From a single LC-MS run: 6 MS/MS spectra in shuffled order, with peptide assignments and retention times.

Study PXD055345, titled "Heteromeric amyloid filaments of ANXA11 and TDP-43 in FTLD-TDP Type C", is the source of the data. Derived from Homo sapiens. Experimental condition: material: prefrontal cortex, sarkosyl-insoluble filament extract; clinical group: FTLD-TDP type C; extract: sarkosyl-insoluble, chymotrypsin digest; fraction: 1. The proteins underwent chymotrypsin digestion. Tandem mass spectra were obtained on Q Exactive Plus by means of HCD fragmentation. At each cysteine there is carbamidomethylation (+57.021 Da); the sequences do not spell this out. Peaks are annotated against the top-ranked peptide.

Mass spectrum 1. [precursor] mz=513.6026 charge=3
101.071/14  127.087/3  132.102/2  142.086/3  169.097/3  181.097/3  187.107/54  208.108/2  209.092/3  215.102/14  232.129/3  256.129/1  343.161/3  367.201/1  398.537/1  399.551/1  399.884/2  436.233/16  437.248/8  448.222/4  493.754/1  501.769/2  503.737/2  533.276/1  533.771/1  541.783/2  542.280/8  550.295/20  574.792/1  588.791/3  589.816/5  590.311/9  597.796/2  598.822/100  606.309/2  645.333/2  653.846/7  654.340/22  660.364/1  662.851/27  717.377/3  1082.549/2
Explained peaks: 101.071 is immonium Q, 132.102 is y1, 187.107 is a2, 215.102 is b2, 343.161 is b3, 399.551 is y11 3+, 437.248 is y8 2+, 501.769 is y9 2+, 541.783 is y10-NH3 2+, 550.295 is y10 2+, 589.816 is y11-H2O 2+, 590.311 is y11-NH3 2+, 598.822 is y11 2+, 653.846 is y12-H2O 2+, 654.340 is y12-NH3 2+, 660.364 is y6, 662.851 is y12 2+, 1082.549 is y10-NH3
First choice: DVQPPEGRSRDGLL, secure
RT (min): 51.4

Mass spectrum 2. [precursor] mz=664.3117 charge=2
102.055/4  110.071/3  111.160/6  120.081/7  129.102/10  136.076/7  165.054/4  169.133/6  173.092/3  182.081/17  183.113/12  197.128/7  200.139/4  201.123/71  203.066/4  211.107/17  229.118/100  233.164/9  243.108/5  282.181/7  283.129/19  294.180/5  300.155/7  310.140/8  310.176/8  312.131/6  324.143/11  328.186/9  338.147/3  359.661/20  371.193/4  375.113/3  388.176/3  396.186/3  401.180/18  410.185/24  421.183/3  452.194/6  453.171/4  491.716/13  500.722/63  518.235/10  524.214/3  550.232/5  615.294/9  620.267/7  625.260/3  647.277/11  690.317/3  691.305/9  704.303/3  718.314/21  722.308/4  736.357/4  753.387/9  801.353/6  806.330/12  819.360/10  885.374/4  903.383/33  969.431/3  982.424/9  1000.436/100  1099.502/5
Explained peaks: 102.055 is a1, 110.071 is immonium H, 136.076 is immonium Y, 169.133 is int VP-CO, 173.092 is int AT, 182.081 is y1, 197.128 is int VP, 201.123 is a2, 211.107 is b2-H2O, 229.118 is b2, 283.129 is y2, 294.180 is int VPP, 310.140 is int PPN[+0.9840], 310.176 is b3-H2O, 328.186 is b3, 338.147 is int AHE, 421.183 is int PN[+0.9840]AH, 452.194 is y8 2+, 453.171 is int N[+0.9840]AHE, 491.716 is y9-H2O 2+, 500.722 is y9 2+, 518.235 is int PPN[+0.9840]AH, 620.267 is y5, 647.277 is int PPN[+0.9840]AHE, 691.305 is y6, 806.330 is y7, 885.374 is y8-H2O, 903.383 is y8, 982.424 is y9-H2O, 1000.436 is y9, 1099.502 is y10
First choice: EVVPPN[+0.9840]AHEATY, secure
RT (min): 46.6

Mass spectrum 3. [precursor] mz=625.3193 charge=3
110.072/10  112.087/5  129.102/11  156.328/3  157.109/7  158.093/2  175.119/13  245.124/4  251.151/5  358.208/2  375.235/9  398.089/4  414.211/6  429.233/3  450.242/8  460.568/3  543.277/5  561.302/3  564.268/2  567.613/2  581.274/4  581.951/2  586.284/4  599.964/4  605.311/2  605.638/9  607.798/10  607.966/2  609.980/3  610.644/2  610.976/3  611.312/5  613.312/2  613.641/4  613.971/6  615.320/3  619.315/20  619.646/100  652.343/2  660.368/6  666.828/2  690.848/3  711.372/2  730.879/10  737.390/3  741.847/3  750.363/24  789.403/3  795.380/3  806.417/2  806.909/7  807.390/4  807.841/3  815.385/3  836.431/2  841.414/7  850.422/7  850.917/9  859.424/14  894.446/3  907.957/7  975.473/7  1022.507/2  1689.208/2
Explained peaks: 112.087 is immonium R-NH3, 157.109 is y1-H2O, 158.093 is y1-NH3, 175.119 is y1, 245.124 is y2-NH3, 358.208 is y3-NH3, 375.235 is y3, 414.211 is b3, 450.242 is b8 2+, 543.277 is b10 2+, 561.302 is y5, 607.798 is b11 2+, 619.315 is p-H2O 3+, 619.646 is p-NH3 3+, 660.368 is y6, 666.828 is y13 2+, 730.879 is y14 2+, 741.847 is b14-NH3 2+, 750.363 is b14 2+, 789.403 is y7, 806.909 is b15 2+, 841.414 is b16-H2O 2+, 850.422 is b16 2+, 850.917 is y16-NH3 2+, 859.424 is y16 2+, 975.473 is y9
First choice: RQEKGGSRGEEVGELSR, secure
RT (min): 15.4

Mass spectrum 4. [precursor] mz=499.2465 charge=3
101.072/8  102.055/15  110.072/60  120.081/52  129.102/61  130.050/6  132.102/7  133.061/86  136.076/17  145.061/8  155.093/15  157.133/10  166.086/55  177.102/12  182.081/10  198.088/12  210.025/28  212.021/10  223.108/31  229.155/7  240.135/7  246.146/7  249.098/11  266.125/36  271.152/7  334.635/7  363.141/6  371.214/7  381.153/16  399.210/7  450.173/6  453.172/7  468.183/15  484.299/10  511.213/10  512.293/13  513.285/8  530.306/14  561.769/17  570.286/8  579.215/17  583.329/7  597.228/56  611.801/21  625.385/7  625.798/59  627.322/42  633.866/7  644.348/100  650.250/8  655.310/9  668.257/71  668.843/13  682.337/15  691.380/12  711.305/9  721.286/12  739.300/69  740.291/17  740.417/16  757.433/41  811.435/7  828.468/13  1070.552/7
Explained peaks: 101.072 is immonium Q, 102.055 is immonium E, 110.072 is immonium H, 133.061 is y1, 246.146 is y2, 249.098 is b2-NH3, 266.125 is b2, 271.152 is int NR, 334.635 is b6 2+, 363.141 is b3-H2O, 381.153 is b3, 399.210 is int NRQ, 450.173 is b4-H2O, 468.183 is b4, 512.293 is y4-H2O, 530.306 is y4, 561.769 is b10 2+, 579.215 is b5-H2O, 597.228 is b5, 625.798 is b11 2+, 627.322 is y5-NH3, 644.348 is y5, 650.250 is b6-H2O, 682.337 is b12 2+, 711.305 is a7, 721.286 is b7-H2O, 739.300 is b7, 757.433 is y6, 811.435 is y7-NH3, 828.468 is y7
First choice: HQDSEAAINRQIN, secure
RT (min): 23.0

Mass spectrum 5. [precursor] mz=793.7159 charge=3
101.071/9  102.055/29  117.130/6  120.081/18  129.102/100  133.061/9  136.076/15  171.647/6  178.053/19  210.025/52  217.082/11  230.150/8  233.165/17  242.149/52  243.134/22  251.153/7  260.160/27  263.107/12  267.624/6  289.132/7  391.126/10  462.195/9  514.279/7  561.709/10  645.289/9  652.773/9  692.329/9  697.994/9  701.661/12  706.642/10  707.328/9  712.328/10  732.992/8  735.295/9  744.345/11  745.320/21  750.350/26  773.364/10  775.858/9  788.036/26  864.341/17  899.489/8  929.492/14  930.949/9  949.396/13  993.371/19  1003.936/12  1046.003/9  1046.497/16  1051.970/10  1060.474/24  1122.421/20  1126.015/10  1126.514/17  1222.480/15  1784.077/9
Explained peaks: 101.071 is immonium Q, 102.055 is immonium E, 242.149 is y2-H2O, 243.134 is y2-NH3, 260.160 is y2, 289.132 is b2, 391.126 is int CTE, 561.709 is b9 2+, 652.773 is b11-H2O 2+, 735.295 is b6, 745.320 is b13-H2O 2+, 788.036 is p-NH3 3+, 864.341 is b7, 929.492 is y8, 930.949 is y16 2+, 993.371 is b8, 1003.936 is b17 2+, 1046.003 is y18 2+, 1046.497 is y18 2+ M+1, 1051.970 is b18-NH3 2+, 1060.474 is b18 2+, 1122.421 is b9, 1126.015 is y19 2+, 1126.514 is y19 2+ M+1
First choice: KCTESEEEEVTKGKENQLQL, secure
RT (min): 50.1

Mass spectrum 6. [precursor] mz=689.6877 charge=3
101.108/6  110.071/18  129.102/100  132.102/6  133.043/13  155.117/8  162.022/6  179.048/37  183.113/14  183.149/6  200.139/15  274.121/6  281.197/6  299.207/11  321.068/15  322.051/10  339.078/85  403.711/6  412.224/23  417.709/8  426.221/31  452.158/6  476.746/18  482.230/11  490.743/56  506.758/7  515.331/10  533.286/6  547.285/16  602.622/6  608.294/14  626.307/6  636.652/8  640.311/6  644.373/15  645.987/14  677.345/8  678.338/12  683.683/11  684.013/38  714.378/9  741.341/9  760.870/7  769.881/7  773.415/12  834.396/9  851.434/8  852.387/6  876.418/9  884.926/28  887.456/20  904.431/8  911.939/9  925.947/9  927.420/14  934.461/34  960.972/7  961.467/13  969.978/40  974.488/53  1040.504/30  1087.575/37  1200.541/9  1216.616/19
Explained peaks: 101.108 is a1, 110.071 is immonium H, 132.102 is y1, 183.113 is b2-NH3, 200.139 is b2, 281.197 is b3-H2O, 299.207 is b3, 417.709 is b8-NH3 2+, 426.221 is b8 2+, 482.230 is b9-NH3 2+, 490.743 is b9 2+, 515.331 is y4, 547.285 is b10 2+, 644.373 is y5, 677.345 is y11 2+, 683.683 is p-H2O 3+, 684.013 is p-NH3 3+, 714.378 is b7, 760.870 is y13-H2O 2+, 769.881 is y13 2+, 773.415 is y6, 834.396 is y14 2+, 851.434 is b8, 876.418 is y15-NH3 2+, 884.926 is y15 2+, 887.456 is y7, 911.939 is b16 2+, 925.947 is y16-NH3 2+, 934.461 is y16 2+, 960.972 is y17-H2O 2+, 961.467 is y17-NH3 2+, 969.978 is y17 2+, 974.488 is y8, 1087.575 is y9, 1216.616 is y10
First choice: KAVTEQGHELSNEERNLL, secure
RT (min): 54.2